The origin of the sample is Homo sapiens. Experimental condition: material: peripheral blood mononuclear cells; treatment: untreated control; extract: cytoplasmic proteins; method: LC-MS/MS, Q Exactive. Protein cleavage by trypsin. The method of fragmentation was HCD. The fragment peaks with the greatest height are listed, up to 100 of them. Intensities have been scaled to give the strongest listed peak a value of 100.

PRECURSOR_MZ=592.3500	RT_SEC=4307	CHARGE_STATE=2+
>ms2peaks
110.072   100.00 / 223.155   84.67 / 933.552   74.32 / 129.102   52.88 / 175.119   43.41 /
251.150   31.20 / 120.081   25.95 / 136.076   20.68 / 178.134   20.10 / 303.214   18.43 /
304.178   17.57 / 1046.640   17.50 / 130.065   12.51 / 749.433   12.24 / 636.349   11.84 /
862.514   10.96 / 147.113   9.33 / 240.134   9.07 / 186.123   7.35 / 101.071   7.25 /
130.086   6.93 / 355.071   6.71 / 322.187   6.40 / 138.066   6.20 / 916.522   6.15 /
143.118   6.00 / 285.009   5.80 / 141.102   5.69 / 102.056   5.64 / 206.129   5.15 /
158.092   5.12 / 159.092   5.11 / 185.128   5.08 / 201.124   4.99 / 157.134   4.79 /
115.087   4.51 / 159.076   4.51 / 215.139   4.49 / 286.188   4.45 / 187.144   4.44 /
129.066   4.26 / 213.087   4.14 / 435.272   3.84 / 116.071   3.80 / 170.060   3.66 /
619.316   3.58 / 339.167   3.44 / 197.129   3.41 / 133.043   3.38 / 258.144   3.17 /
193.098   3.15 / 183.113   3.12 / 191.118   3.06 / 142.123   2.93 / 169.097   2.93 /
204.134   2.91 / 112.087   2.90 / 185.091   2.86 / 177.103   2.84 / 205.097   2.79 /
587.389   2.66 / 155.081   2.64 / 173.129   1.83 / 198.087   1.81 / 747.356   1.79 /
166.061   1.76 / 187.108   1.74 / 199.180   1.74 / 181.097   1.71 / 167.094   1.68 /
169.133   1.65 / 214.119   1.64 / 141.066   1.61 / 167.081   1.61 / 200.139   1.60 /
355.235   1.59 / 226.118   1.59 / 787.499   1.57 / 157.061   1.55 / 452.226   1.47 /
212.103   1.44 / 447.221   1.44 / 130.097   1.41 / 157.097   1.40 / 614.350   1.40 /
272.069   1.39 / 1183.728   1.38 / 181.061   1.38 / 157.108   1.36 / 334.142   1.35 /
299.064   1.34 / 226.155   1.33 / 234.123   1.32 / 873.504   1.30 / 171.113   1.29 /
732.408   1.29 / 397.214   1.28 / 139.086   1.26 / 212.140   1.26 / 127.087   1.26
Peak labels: [(175.119, "y1 +R"), (303.214, "y2 +K"), (636.349, "y5 +GFE"), (749.433, "y6 +L"), (862.514, "y7 +L"), (933.552, "y8 +A"), (1046.640, "y9 +I"), (251.150, "b2 +HI"), (322.187, "b3 +A"), (435.272, "b4 +L"), (157.108, "y1-18"), (158.092, "y1-17"), (286.188, "y2-17"), (619.316, "y5-17"), (732.408, "y6-17"), (916.522, "y8-17"), (304.178, "b3-18"), (223.155, "a2"), (143.118, "internal LG-28"), (157.134, "internal IA-28"), (171.113, "internal LG"), (177.103, "internal GF-28"), (185.128, "internal IA"), (205.097, "internal GF"), (240.134, "internal EK-18"), (258.144, "internal EK"), (334.142, "internal GFE"), (355.235, "internal ALLG"), (447.221, "internal LGFE"), (102.056, "imm E"), (110.072, "imm H"), (112.087, "imm R-17"), (120.081, "imm F")]
Top hit: HIALLGFEKR (very high)
Calculated monoisotopic mass: 1182.6873 Da | Explained intensity: 64% | Cleavages seen: 7 of 9 | Observed mass: 1182.685 Da | Order not fixed by the main ion series: G6-E8